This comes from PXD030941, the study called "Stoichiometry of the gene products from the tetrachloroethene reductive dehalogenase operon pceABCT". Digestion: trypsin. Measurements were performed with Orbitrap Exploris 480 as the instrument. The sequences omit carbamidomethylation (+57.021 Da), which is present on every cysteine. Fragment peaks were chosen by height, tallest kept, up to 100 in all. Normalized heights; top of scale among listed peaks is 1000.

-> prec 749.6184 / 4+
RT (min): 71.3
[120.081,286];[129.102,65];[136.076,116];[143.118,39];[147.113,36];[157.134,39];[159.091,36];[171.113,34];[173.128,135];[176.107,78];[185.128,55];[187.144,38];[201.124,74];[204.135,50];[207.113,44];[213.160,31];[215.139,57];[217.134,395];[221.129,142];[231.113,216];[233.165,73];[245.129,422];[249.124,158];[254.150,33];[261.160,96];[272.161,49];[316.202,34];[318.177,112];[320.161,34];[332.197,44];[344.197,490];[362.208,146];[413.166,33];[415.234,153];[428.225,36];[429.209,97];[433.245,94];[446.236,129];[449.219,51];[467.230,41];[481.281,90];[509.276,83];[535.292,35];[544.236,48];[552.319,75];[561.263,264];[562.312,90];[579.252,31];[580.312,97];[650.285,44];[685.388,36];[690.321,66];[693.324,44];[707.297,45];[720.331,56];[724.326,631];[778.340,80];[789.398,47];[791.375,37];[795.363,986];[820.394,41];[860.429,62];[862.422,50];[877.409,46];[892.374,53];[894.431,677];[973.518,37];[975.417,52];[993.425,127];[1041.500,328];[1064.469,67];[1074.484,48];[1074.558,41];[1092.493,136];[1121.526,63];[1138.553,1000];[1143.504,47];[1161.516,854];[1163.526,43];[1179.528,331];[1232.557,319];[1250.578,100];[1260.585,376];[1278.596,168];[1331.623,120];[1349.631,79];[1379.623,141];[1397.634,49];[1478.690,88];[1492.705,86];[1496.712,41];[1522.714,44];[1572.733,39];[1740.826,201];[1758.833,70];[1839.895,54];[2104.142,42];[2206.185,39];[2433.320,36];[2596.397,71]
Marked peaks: 147.113 (y1 +K) | 204.135 (y2 +G) | 318.177 (y3 +N) | 446.236 (y4 +Q) | 561.263 (y5 +D) | 724.326 (y6 +Y) | 795.363 (y7 +A) | 894.431 (y8 +V) | 1041.500 (y9 +F) | 1138.553 (y10 +P) | 820.394 (y15^2+) | 249.124 (b2 +FT) | 362.208 (b3 +L) | 509.276 (b4 +F) | 580.312 (b5 +A) | 1572.733 (b15) | 1758.833 (b17 +VS) | 129.102 (y1-H2O) | 428.225 (y4-H2O) | 429.209 (y4-NH3) | 544.236 (y5-NH3) | 707.297 (y6-NH3) | 778.340 (y7-NH3) | 877.409 (y8-NH3) | 1121.526 (y10-NH3) | 231.113 (b2-H2O) | 344.197 (b3-H2O) | 1740.826 (b17-H2O) | 1839.895 (b18-H2O) | 221.129 (a2) | 481.281 (a4) | 552.319 (a5) | 143.118 (internal AV-CO) | 171.113 (internal AV) | 173.128 (internal TV-CO) | 187.144 (internal TL-CO) | 201.124 (internal TV) | 215.139 (internal TL) | 217.134 (internal PF-CO) | 233.165 (internal LF-CO) | 245.129 (internal PF) | 261.160 (internal LF) | 332.197 (internal LFA) | 413.166 (internal APDE) | 415.234 (internal PFVA) | 433.245 (internal TLFA) | 693.324 (internal PFVAYD) | 120.081 (immonium F) | 136.076 (immonium Y)
Top candidate: FTLFAPDEAVAHGDTVSVPFVAYDQNGK [very strong]
Mods: none; Mass error: +1.5 ppm; Intensity explained: 65%; Bond coverage: 17 of 27; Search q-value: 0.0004; Measured neutral mass: 2994.444 Da